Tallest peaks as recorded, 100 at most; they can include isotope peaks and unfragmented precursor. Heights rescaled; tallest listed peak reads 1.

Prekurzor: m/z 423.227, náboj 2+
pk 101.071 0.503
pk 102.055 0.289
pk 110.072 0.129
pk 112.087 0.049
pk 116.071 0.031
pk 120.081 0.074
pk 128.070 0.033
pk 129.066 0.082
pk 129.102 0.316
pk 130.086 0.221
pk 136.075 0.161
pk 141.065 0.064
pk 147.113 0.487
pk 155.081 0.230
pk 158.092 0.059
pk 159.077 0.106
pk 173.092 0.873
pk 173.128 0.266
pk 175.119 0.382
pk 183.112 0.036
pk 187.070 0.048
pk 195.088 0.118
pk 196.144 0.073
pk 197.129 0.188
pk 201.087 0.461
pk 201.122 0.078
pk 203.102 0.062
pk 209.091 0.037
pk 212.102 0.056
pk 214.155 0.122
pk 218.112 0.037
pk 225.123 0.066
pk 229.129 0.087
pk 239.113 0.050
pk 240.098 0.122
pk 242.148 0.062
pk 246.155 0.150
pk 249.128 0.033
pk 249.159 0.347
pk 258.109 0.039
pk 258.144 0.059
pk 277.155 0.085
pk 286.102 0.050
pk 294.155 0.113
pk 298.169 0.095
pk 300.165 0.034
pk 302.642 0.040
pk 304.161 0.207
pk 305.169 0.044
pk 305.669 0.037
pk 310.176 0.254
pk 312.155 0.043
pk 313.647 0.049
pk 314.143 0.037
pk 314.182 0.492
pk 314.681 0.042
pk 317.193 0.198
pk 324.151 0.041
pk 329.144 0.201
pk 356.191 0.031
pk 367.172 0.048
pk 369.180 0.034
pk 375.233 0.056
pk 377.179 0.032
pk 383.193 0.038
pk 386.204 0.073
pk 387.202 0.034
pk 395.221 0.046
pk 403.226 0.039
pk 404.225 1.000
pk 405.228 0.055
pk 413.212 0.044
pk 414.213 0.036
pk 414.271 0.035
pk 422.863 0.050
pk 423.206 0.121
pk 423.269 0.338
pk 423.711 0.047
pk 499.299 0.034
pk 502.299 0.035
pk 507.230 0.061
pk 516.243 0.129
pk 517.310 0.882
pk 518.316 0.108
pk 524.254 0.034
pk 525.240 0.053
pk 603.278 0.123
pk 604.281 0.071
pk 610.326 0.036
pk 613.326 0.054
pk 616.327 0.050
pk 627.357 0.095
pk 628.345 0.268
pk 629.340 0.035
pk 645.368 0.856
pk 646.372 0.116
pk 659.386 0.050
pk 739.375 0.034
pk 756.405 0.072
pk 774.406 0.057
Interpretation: AEQLSAAR (confidence 99%)
Calculated monoisotopic mass: 844.4403 Da | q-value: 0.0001 | Protein match: Spectrin beta chain, erythrocytic (Sptb, P15508) | Residues: 1364-1371 | Order taken from the database: none
Explained peaks: [(404.225, "y4+"), (517.310, "y5+"), (173.092, "a2+"), (645.368, "y6+"), (101.071, "Q immonium"), (314.182, "y6-H2O++"), (201.087, "b2+"), (175.119, "y1+"), (102.055, "E immonium"), (628.345, "y6-NH3+"), (173.128, "internal-LS-CO"), (329.144, "b3+"), (317.193, "y3+"), (246.155, "y2+"), (240.098, "internal-EQ-H2O"), (214.155, "internal-QL-CO"), (646.372, "y6+ 13C"), (518.316, "y5+ 13C"), (159.077, "internal-SA"), (627.357, "y6-H2O+"), (229.129, "y2-NH3+"), (201.122, "internal-LS"), (756.405, "y7-H2O+"), (141.065, "internal-SA-H2O"), (242.148, "internal-QL"), (158.092, "y1-NH3+"), (774.406, "y7+"), (405.228, "y4+ 13C"), (112.087, "R-NH3 immonium"), (314.681, "y6-H2O++ 13C"), (258.109, "internal-EQ"), (183.112, "internal-LS-H2O"), (387.202, "y4-NH3+"), (499.299, "y5-H2O+"), (300.165, "y3-NH3+")]

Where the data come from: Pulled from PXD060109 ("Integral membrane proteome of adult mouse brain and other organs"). Sample: Mus musculus. Conditions of this sample: genotype: wild type; material: spleen; extract: integral membrane fraction (carbonate-extracted); time: adult. Proteins were cut into peptides with trypsin.